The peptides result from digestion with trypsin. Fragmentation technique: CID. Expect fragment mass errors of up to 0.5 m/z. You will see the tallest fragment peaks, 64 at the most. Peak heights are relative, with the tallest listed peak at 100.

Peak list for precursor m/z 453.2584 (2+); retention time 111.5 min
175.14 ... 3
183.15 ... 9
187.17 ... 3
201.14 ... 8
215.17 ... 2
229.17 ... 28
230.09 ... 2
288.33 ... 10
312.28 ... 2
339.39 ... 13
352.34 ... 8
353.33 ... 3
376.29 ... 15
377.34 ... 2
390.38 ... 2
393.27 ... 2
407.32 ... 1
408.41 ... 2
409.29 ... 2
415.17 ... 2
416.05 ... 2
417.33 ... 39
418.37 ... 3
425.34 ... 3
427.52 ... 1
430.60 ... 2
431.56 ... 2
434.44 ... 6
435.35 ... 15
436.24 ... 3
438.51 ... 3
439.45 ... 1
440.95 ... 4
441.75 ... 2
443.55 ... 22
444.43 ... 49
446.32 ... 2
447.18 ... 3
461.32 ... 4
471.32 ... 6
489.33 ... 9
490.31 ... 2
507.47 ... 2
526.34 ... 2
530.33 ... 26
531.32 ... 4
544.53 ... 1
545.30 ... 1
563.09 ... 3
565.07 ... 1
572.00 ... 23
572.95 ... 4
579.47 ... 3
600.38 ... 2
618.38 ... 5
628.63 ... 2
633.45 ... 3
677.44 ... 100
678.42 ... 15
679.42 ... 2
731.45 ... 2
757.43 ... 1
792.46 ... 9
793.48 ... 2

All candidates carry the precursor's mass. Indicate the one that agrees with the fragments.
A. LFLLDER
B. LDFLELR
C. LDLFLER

It is B, LDFLELR. Count the b and y ions that match: 3 for A, 12 for B and 8 for C.

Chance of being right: 0.99
Annotated peaks: 175.14 is y1, 201.14 is a2, 229.17 is b2, 288.33 is y2, 339.39 is y5 2+, 376.29 is b3, 377.34 is b3 M+1, 417.33 is y3, 418.37 is y3 M+1, 444.43 is parent-H2O 2+, 461.32 is a4, 471.32 is b4-H2O, 489.33 is b4, 490.31 is b4 M+1, 530.33 is y4, 531.32 is y4 M+1, 600.38 is b5-H2O, 618.38 is b5, 677.44 is y5, 678.42 is y5 M+1, 731.45 is b6, 792.46 is y6, 793.48 is y6 M+1